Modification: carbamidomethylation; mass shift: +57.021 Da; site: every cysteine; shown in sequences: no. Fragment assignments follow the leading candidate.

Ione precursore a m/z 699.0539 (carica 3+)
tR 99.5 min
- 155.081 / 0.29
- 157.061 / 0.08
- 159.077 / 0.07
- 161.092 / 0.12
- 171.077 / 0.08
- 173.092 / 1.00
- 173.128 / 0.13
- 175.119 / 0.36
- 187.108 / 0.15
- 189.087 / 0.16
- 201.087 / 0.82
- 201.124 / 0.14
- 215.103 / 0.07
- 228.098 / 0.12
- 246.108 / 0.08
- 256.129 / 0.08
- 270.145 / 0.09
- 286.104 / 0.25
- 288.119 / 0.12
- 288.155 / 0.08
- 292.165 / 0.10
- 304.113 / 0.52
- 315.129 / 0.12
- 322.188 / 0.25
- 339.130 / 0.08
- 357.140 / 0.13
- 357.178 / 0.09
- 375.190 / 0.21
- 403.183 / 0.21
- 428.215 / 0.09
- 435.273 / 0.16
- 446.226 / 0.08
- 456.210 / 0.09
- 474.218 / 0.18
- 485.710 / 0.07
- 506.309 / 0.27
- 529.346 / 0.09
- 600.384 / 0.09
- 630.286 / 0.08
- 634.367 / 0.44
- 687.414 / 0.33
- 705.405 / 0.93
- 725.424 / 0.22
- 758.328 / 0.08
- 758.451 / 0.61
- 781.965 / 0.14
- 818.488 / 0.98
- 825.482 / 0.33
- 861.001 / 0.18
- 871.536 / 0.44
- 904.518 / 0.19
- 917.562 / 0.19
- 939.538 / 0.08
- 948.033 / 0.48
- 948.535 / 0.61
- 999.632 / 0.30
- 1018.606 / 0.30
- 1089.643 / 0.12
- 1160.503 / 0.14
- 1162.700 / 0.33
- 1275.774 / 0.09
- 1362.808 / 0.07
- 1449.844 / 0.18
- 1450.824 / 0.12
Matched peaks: int. SA (159.077), a2 (173.092), int. SI-CO (173.128), y1 (175.119), b2 (201.087), int. SI (201.124), int. SSA-H2O (228.098), int. SSA (246.108), int. SIS-H2O (270.145), b3 (288.119), int. SIS (288.155), int. YK (292.165), b4-H2O (357.140), int. SISS (375.190), y4 (529.346), y5 (600.384), y6 (687.414), y13++ (725.424), y7 (758.451), y14++ (781.965), y15++ (825.482), y16++ (861.001), y8 (871.536), y17++ (904.518), y18++ (948.033), y18++ isotope (948.535), y9 (999.632), y10 (1162.700), y11 (1275.774), y12 (1362.808), y13 (1449.844)
ID: AESSASISSLYKIASALQLR
Confidence in the match: 0.99
Modifications: none | Monoisotopic mass: 2094.1321 Da | From protein: DNA-binding response regulator (MXAN_5592, Q1D0U2) | Protein positions: 195-214 | Residues whose order the peaks leave open: A1-E2, L17-L19
Further peaks fit a co-eluting peptide: TSDVAGDGTTTATVLAQAIFR/3 at m/z 699.03, with b2 (189.087), b3 (304.113), y2 (322.188), b4 (403.183), y3 (435.273), b5 (474.218), y4 (506.309), y5 (634.367), y6 (705.405), y7 (818.488), y8 (917.562), y9 (1018.606), y10 (1089.643)

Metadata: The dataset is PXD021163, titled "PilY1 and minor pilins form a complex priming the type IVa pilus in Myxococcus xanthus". Sample origin: Myxococcus xanthus DK 1622. Recorded for this sample: strain: DK1622 derivative. Protease for the digest: trypsin. The spectra were recorded on Q Exactive.